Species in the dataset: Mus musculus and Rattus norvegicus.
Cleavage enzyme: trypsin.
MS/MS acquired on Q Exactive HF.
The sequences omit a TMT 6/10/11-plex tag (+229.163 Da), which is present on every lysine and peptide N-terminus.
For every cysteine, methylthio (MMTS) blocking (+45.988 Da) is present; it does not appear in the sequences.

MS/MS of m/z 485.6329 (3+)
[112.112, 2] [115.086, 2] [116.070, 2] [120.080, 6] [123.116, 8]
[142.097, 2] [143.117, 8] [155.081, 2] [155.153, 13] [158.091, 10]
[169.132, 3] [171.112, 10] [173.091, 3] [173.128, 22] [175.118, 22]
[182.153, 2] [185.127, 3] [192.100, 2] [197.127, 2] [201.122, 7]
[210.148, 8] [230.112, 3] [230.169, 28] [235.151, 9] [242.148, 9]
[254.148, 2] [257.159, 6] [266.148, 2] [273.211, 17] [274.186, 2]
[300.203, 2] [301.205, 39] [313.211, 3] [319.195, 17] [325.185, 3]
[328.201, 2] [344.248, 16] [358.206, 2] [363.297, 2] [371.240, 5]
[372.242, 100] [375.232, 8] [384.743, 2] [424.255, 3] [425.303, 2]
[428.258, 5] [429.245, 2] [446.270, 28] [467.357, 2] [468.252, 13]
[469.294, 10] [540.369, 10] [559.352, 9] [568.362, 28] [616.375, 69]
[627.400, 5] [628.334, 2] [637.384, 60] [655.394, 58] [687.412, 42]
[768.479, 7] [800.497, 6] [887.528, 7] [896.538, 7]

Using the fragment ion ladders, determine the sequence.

From precursor m/z 485.6329 and charge 3+, the neutral mass comes to 1453.877 Da.

From a start of water plus a proton (19.018), the y ions read from the C-terminal end:
y1 175.118: +156.100 = R
y2 274.186: +99.068 = V
y3 375.232: +101.046 = T
y4 446.270: +71.038 = A
y5 559.352: +113.082 = L/I
y6 616.375: +57.023 = G
y7 687.412: +71.037 = A
y8 800.497: +113.085 = L/I
y9 887.528: +87.031 = S
From the last y ion to the intact peptide (MH+): 567.36 = a gap of unknown composition

From the N-terminus, the b series, with one proton (1.007) as its origin:
b1 301.205: +300.198 = A with the terminal +229.16
b2 372.242: +71.037 = A
b3 469.294: +97.052 = P
b4 568.362: +99.068 = V
b5 655.394: +87.032 = S
b6 768.479: +113.085 = L/I
b ion 896.538: +128.059 = a gap consistent with Q, or A + G

The peptide that matches is AAPVSLAGLATVR, with a calculated mass of 1453.882 Da. Caveat: nothing in these steps tells L from I.

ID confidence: confident
Explained peaks:
175.118 → y1 +R
274.186 → y2 +V
375.232 → y3 +T
446.270 → y4 +A
559.352 → y5 +L
616.375 → y6 +G
687.412 → y7 +A
800.497 → y8 +L
887.528 → y9 +S
301.205 → b1 +A
372.242 → b2 +A
469.294 → b3 +P
568.362 → b4 +V
655.394 → b5 +S
768.479 → b6 +L
896.538 → b8 +AG
158.091 → y1-17
257.159 → y2-17
358.206 → y3-17
428.258 → y4-18
429.245 → y4-17
637.384 → b5-18
273.211 → a1
344.248 → a2
540.369 → a4
627.400 → a5
143.117 → int(GL-28)
155.081 → int(AT-18)
169.132 → int(PV-28)
171.112 → int(GL)
173.091 → int(AT)
173.128 → int(SL-28)
185.127 → int(LA)
197.127 → int(PV)
201.122 → int(SL)
242.148 → int(LAG)
230.169 → tag ion